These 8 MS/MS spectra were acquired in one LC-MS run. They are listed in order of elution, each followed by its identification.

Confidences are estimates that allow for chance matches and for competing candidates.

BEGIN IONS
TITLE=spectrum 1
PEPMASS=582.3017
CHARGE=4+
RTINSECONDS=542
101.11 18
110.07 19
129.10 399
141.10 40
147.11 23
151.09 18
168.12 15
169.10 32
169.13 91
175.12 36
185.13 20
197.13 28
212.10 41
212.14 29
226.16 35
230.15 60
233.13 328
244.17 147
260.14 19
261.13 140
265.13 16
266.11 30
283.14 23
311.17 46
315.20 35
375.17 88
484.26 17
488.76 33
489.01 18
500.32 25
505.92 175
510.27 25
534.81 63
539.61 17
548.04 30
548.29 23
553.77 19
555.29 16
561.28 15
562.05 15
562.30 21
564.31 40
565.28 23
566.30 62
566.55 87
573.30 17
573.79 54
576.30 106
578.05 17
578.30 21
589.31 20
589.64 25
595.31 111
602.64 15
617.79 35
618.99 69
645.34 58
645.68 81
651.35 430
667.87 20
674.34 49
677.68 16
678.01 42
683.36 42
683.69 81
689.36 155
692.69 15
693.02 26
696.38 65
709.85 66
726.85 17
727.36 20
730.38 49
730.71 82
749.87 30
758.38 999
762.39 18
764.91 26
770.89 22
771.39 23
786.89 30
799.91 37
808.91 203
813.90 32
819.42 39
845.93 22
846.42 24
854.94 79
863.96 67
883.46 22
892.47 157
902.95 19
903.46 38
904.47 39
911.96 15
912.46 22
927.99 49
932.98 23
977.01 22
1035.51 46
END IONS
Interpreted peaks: y1 at 147.11, y2 at 244.17, y3 at 315.20, y5 at 500.32, y10 2+ at 534.81, y12 2+ at 667.87, y13 2+ at 696.38, y14 2+ at 764.91, y14 3+ at 510.27, y16 2+ at 863.96, y16 3+ at 576.30, y17 2+ at 892.47, y17 3+ at 595.31, y18 2+ at 927.99, y18 3+ at 618.99, y19 3+ at 651.35, y19 4+ at 488.76, y20 3+ at 689.36, b2 at 261.13, b3 at 375.17, b21 3+ at 727.36, y1-H2O at 129.10, y2-H2O at 226.16, y17-H2O 2+ at 883.46, b2-CH4SO at 197.13, b3-CH4SO at 311.17, a2 at 233.13, p-CH4SO 4+ at 566.30, p-NH3 4+ at 578.05, int(NPA) at 283.14, int(PAGPTH) at 561.28, immonium K at 101.11, immonium H at 110.07, y19 4+ 13C at 489.01, p-CH4SO 4+ 13C at 566.55, p-NH3 4+ 13C at 578.30
Peptide call: M(ox)INPAGPTHGHEIRPSDGKAPK 99%
Error: +5.5 ppm
Order not fixed by the main ion series: M1-I2, P7-T8, H11-E12, I13-D17, G18-K19

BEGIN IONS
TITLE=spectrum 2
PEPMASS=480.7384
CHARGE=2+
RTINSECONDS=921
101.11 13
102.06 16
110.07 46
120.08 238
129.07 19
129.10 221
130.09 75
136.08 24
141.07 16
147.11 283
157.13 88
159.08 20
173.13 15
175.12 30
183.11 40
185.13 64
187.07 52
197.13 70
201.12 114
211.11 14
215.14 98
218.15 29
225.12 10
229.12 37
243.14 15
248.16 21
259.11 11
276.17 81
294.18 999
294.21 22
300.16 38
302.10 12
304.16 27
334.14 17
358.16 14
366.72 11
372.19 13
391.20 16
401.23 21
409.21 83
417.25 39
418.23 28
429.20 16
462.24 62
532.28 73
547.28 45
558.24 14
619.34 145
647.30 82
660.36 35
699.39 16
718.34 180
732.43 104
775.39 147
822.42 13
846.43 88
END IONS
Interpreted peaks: y1 at 175.12, y2 at 304.16, y3 at 417.25, y4 at 532.28, y5 at 647.30, y6 at 718.34, b2 at 243.14, b4 at 429.20, b2-H2O at 225.12, a1 at 102.06, a2 at 215.14
Peptide call: EIADDIER 90%
Error: +6.5 ppm
Order not fixed by the main ion series: E1-I2
Further peaks fit a co-eluting peptide: LADIEAEAK, charge 2, m/z 480.26; its peaks: y1 at 147.11, b2 at 185.13, y2 at 218.15, b3 at 300.16, y4 at 418.23, y5 at 547.28, y6 at 660.36, y7 at 775.39, y8 at 846.43

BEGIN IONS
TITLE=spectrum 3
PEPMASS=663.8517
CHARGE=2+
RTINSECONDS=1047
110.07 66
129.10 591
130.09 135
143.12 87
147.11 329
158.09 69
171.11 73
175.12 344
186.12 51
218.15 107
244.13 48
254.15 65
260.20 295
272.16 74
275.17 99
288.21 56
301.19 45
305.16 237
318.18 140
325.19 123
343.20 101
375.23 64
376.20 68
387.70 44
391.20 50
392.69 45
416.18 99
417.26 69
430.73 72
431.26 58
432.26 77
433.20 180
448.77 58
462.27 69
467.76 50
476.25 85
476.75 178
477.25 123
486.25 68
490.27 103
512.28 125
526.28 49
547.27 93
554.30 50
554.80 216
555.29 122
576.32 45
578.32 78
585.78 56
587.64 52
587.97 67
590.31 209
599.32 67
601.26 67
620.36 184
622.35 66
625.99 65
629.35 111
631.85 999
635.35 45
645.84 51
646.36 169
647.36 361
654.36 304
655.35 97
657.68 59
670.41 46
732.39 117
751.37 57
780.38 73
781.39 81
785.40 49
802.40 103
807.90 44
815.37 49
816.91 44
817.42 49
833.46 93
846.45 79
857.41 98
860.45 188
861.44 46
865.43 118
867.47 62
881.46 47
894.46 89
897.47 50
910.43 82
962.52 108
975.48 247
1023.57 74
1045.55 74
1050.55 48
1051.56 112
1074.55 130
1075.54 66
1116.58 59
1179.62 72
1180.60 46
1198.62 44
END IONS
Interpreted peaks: y1 at 147.11, y2 at 218.15, y8 at 910.43, b3 at 417.26, b6 at 670.41, b7 at 833.46, b8 at 962.52, b9 2+ at 555.29, b10 at 1180.60, y1-H2O at 129.10, y1-NH3 at 130.09, y3-CH4SO at 301.19, b5-NH3 at 554.30, b9-CH4SO at 1045.55, b10-CH4SO at 1116.58, p-CH4SO 2+ at 631.85, p-NH3 2+ at 655.35
Peptide call: LFRPGVYEM(ox)AK 90%
Error: +6.5 ppm
Order not fixed by the main ion series: L1-R3, P4-V6

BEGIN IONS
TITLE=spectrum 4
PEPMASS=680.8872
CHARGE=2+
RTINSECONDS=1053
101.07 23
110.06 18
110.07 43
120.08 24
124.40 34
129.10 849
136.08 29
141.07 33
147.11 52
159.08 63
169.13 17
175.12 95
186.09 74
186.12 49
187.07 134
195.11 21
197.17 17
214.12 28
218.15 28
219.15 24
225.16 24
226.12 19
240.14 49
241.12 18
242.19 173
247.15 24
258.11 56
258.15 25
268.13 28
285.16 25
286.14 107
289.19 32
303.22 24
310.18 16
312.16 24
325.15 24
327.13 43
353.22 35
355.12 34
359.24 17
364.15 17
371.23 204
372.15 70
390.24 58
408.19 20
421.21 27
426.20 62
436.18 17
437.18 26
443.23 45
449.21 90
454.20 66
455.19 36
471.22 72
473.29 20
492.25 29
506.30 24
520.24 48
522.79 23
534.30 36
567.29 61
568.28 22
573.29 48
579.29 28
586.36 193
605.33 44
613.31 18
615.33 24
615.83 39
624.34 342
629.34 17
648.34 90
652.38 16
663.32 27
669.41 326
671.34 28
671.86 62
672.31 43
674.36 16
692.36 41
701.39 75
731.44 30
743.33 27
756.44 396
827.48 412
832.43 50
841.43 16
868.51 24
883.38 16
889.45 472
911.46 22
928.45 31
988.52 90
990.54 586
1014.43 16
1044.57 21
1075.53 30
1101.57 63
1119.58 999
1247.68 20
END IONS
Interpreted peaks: y1 at 175.12, y3 at 359.24, y4 at 473.29, y6 at 669.41, y7 at 756.44, y8 at 827.48, y9 at 990.54, y10 at 1119.58, y11 at 1247.68, y11 2+ at 624.34, b2 at 242.19, b3 at 371.23, b4 at 534.30, b5 at 605.33, b6 at 692.36, y6-NH3 at 652.38, y10-H2O at 1101.57, y11-H2O 2+ at 615.33, y11-NH3 2+ at 615.83, b2-NH3 at 225.16, b3-H2O at 353.22, b6-H2O at 674.36, a4 at 506.30, int(AS-H2O) at 141.07, int(AS) at 159.08, int(NA) at 186.09, int(VN-CO) at 186.12, int(VN) at 214.12, int(KE-H2O) at 240.14, int(KE) at 258.15, int(VNA) at 285.16, int(EYA) at 364.15, int(KEY) at 421.21, int(KEYA) at 492.25, immonium Y at 136.08
Peptide call: IKEYASPVNAIR 99%
Error: +6.5 ppm
Order not fixed by the main ion series: P7-V8, A10-I11

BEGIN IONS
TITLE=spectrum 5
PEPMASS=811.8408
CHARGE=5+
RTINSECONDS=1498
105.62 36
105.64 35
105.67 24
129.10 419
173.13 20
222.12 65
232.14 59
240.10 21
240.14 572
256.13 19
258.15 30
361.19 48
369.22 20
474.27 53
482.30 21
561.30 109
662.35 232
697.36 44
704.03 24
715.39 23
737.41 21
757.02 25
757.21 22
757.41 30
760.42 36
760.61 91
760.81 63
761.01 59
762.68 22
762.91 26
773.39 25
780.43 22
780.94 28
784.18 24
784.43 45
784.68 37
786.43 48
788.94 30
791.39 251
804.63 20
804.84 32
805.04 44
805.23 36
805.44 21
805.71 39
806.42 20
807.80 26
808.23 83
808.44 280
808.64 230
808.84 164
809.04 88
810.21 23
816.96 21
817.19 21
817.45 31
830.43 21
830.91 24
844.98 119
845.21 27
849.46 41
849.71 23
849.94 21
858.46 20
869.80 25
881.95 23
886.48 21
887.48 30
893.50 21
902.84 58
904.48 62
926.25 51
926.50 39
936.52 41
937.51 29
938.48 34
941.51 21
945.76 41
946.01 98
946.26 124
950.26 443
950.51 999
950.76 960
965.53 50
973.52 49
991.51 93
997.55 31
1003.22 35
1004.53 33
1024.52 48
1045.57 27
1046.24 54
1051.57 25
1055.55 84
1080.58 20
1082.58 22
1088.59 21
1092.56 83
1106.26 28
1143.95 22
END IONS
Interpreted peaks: y2 at 232.14, y3 at 361.19, y4 at 474.27, y5 at 561.30, y6 at 662.35, y7 at 791.39, y8 at 904.48, y9 at 991.51, y10 at 1092.56, y17 2+ at 881.95, y20 2+ at 1055.55, y20 3+ at 704.03, y29 3+ at 1082.58, y30 3+ at 1106.26, y31 3+ at 1143.95, y35 5+ at 760.42, b2 at 258.15, b24 3+ at 893.50, y7-H2O at 773.39, y8-H2O at 886.48, b2-H2O at 240.14, p-H2O 5+ at 808.23, p-NH3 5+ at 808.44, int(PGT) at 256.13, int(PGTL) at 369.22, int(PGTLL) at 482.30, y35 5+ 13C at 760.61, y35 5+ 13C2 at 760.81, y35 5+ 13C3 at 761.01, p-NH3 5+ 13C at 808.64, p-NH3 5+ 13C2 at 808.84, p-NH3 5+ 13C3 at 809.04
Peptide call: EKPGTLLATIEREHNKKPIHAGEKGEVTSIETSLEGR 90%
Error: +5.6 ppm
Order not fixed by the main ion series: E1-K2, P3-L6, T9-K17, P18-H20, A21-K24, G25-V27, G36-R37

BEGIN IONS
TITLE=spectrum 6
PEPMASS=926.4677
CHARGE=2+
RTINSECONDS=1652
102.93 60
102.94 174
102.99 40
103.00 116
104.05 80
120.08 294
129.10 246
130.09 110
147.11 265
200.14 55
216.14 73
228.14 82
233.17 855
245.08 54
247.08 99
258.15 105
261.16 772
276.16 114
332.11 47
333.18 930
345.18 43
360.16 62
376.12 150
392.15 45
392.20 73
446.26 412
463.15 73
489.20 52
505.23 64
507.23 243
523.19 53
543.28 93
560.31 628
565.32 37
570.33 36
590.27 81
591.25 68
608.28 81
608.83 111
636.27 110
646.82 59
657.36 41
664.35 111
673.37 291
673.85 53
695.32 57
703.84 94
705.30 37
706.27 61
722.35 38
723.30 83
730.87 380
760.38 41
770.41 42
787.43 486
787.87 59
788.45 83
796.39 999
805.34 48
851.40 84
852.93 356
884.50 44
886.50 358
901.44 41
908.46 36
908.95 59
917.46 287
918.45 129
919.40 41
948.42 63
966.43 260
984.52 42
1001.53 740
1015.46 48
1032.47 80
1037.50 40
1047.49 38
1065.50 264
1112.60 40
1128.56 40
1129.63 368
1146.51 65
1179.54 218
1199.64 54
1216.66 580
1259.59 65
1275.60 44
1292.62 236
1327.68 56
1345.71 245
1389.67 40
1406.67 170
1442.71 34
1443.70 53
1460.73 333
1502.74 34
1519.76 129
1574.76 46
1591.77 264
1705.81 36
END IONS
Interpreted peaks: y1 at 147.11, y2 at 276.16, y3 at 333.18, y4 at 446.26, y5 at 560.31, y7 at 787.43, y8 at 886.50, y9 at 1001.53, y10 at 1129.63, y10 2+ at 565.32, y11 at 1216.66, y11 2+ at 608.83, y12 at 1345.71, y13 at 1460.73, y13 2+ at 730.87, y14 at 1591.77, y14 2+ at 796.39, y15 2+ at 852.93, b2 at 261.16, b3 at 392.20, b4 at 507.23, b5 at 636.27, b6 at 723.30, b7 at 851.40, b8 at 966.43, b9 at 1065.50, b10 at 1179.54, b10 2+ at 590.27, b11 at 1292.62, b11 2+ at 646.82, b12 at 1406.67, b12 2+ at 703.84, b13 at 1519.76, b13 2+ at 760.38, b15 at 1705.81, y1-H2O at 129.10, y1-NH3 at 130.09, y2-H2O at 258.15, y5-NH3 at 543.28, y7-NH3 at 770.41, y10-NH3 at 1112.60, y11-NH3 at 1199.64, y12-H2O at 1327.68, y12-H2O 2+ at 664.35, y13-H2O at 1442.71, y13-NH3 at 1443.70, y13-NH3 2+ at 722.35, y14-NH3 at 1574.76, y14-NH3 2+ at 787.87, b6-H2O at 705.30, b8-H2O at 948.42, b9-H2O at 1047.49, b11-NH3 at 1275.60, b12-NH3 2+ at 695.32, b13-NH3 at 1502.74, a2 at 233.17, a5 at 608.28, a9 at 1037.50, p-H2O 2+ at 917.46, int(NI-CO) at 200.14, int(SK) at 216.14, int(NI) at 228.14, int(DE) at 245.08, int(MD) at 247.08, int(DES) at 332.11, int(LMD) at 360.16, int(MDE) at 376.12, int(MDES) at 463.15, int(LMDE) at 489.20, immonium M at 104.05, immonium F at 120.08
Peptide call: FLMDESKDVNINIGEK 99%
Error: +6.7 ppm
Order not fixed by the main ion series: none

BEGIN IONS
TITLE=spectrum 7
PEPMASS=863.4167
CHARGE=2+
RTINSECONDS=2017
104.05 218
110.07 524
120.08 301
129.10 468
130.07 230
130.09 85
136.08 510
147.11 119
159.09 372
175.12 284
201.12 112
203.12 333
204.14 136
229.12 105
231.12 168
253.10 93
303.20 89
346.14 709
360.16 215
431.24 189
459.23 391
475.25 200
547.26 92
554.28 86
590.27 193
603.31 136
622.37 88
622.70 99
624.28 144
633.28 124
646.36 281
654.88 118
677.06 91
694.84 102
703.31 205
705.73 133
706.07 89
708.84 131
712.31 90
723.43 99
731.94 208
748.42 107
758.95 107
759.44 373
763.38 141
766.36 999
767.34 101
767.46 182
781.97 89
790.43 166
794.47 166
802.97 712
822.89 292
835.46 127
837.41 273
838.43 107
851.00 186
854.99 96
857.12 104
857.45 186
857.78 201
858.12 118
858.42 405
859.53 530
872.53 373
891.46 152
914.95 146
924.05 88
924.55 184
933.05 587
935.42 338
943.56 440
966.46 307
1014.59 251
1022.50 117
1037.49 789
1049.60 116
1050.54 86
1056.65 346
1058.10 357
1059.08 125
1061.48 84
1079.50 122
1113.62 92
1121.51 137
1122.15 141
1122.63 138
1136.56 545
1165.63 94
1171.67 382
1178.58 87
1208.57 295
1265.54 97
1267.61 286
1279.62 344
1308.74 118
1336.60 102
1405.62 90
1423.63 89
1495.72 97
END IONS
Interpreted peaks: y1 at 147.11, y2 at 204.14, y3 at 303.20, y5 at 475.25, y6 at 603.31, y8 at 837.41, y9 at 966.46, y10 at 1037.49, y11 at 1136.56, y12 at 1267.61, y14 at 1495.72, b2 at 231.12, b3 at 346.14, b4 at 459.23, b5 at 590.27, b13 at 1423.63, y1-H2O at 129.10, y1-NH3 at 130.09, b13-H2O at 1405.62, a2 at 203.12, a4 at 431.24, int(DLM) at 360.16, immonium M at 104.05, immonium Y at 136.08
Peptide call: MVDLMVAEAYQGDVGK 99%
Error: +4.3 ppm
Order not fixed by the main ion series: M1-V2, A9-Y10, G12-D13
Further peaks fit a co-eluting peptide: AGSYRVEGDWSGASYFLAAGAVGPRPVRVEGLR, charge 4, m/z 863.46; its peaks: y1 at 175.12, b7 at 763.38, b9 at 935.42, b10 at 1121.51, b13 at 1336.60

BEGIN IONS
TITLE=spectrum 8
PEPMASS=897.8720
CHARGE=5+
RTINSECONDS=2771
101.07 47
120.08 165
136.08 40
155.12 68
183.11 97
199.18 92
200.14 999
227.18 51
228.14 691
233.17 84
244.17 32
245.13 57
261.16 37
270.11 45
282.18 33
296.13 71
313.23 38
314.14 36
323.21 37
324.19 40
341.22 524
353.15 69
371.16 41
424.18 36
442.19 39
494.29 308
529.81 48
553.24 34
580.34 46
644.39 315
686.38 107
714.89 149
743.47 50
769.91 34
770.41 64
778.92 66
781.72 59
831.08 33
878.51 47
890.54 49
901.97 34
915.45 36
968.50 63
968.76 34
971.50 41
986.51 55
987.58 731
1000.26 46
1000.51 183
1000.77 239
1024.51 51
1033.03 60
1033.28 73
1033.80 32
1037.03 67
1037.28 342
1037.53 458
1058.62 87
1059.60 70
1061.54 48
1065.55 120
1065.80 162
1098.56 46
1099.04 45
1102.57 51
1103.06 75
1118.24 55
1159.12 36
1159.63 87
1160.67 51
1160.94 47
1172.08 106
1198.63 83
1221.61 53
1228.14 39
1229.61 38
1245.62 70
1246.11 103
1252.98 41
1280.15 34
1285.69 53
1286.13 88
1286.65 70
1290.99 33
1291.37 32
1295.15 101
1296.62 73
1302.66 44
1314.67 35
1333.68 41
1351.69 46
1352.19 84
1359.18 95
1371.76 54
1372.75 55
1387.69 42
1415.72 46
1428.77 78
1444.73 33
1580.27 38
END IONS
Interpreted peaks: y2 at 244.17, y5 at 644.39, y7 at 890.54, y8 at 987.58, y8 2+ at 494.29, y9 at 1058.62, y9 2+ at 529.81, y10 2+ at 580.34, y12 at 1371.76, y12 2+ at 686.38, y13 at 1428.77, y13 2+ at 714.89, y14 2+ at 778.92, y20 2+ at 1102.57, y21 2+ at 1159.12, b2 at 228.14, b3 at 341.22, b24 2+ at 1415.72, y14-H2O 2+ at 769.91, y14-NH3 2+ at 770.41, b3-H2O at 323.21, b3-NH3 at 324.19, b23-NH3 2+ at 1333.68, a2 at 200.14, a3 at 313.23, int(LI-CO) at 199.18, int(LI) at 227.18, int(IF-CO) at 233.17, int(PF) at 245.13, int(IF) at 261.16, int(GPD) at 270.11, int(PDT-H2O) at 296.13, int(PDT) at 314.14, int(GPDT) at 371.16, immonium Q at 101.07, immonium F at 120.08, immonium Y at 136.08, y20 2+ 13C at 1103.06, y12 13C at 1372.75
Peptide call: NLIFGANYLQSHILHFYHLSAQDFVQGPDTAPFVPRFPK 90%
Error: +8.4 ppm
Order not fixed by the main ion series: N1-L2, F4-H18, S20-F24, P28-D29, F33-V34, P35-F37, P38-K39

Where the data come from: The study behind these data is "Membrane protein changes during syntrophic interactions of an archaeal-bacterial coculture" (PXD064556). The study covers Nitratidesulfovibrio vulgaris str. Hildenborough and Methanococcus maripaludis S2. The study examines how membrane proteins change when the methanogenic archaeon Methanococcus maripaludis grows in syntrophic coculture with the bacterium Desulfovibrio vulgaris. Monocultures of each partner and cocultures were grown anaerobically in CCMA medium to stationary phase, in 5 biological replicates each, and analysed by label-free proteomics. The digesting enzyme was trypsin. Instrument: Orbitrap Exploris 480 (fragmentation by HCD).